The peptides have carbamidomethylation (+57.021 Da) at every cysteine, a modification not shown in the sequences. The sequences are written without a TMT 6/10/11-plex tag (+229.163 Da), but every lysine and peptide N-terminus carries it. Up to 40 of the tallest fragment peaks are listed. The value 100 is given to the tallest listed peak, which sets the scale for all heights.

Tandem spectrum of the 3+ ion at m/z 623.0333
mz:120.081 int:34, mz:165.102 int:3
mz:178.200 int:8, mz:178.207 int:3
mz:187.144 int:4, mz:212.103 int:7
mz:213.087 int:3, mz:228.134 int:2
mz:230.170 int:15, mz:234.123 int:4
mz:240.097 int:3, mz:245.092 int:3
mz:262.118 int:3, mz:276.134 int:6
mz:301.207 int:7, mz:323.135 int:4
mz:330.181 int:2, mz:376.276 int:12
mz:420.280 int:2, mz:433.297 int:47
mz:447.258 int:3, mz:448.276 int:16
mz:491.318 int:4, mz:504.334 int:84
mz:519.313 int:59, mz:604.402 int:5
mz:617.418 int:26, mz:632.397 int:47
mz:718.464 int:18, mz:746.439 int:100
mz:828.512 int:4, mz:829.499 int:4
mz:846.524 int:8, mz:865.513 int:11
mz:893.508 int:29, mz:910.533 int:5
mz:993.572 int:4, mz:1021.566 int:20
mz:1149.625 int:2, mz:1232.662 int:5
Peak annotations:
120.081  immonium F
228.134  internal LN
230.170  whole tag
234.123  internal NF-CO
262.118  internal NF
276.134  internal FQ
301.207  b1
376.276  y1
420.280  a2
433.297  y2
448.276  b2
491.318  a3
504.334  y3
519.313  b3
604.402  a4
617.418  y4
632.397  b4
718.464  y5
746.439  b5
828.512  y6-H2O
829.499  y6-NH3
846.524  y6
865.513  a6
893.508  b6
993.572  a7
1021.566  b7
1149.625  b8
1232.662  b9-H2O
ID: AFALNFQQTIAGK
Est. probability: 0.99
Could also be: none found
Modified residues: only the fixed ones
Precursor error: +0.6 ppm
Intensity explained: 92%
Bonds covered: 12 of 12
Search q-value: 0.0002
Protein match: Microsomal triglyceride transfer protein large subunit (Mttp, O08601)
Order not fixed by the main ion series: none

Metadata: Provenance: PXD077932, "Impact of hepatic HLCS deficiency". Organism of origin: Mus musculus. The proteins underwent trypsin digestion. Instrument and fragmentation method: Orbitrap Fusion Lumos, HCD.